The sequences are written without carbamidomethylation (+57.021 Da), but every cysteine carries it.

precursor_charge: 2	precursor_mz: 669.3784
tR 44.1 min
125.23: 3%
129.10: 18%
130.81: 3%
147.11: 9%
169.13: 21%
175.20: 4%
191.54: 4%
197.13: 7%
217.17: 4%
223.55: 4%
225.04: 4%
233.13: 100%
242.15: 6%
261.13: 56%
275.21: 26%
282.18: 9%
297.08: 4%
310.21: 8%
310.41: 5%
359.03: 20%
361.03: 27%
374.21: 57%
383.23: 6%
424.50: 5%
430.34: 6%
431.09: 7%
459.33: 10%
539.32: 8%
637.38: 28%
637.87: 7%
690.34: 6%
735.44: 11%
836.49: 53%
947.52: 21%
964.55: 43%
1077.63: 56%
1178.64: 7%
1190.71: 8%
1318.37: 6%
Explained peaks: [(129.10, "y1-H2O"), (147.11, "y1"), (197.13, "b2-CH4SO"), (233.13, "a2"), (242.15, "internal LQ"), (261.13, "b2"), (275.21, "y2"), (310.21, "b3-CH4SO"), (374.21, "b3"), (459.33, "y4"), (539.32, "y9++"), (637.38, "parent-CH4SO++"), (735.44, "y6"), (836.49, "y7"), (947.52, "y8-NH3"), (964.55, "y8"), (1077.63, "y9"), (1190.71, "y10")]
Peptide: M(+15.99)LLQTFEAIKK
ID confidence: 99%
Bond coverage: 8 of 10 | Species: Homo sapiens | Residues the ladder does not order: F6-E7, A8-I9

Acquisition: The analysed material came from Homo sapiens. Precursors were fragmented using HCD.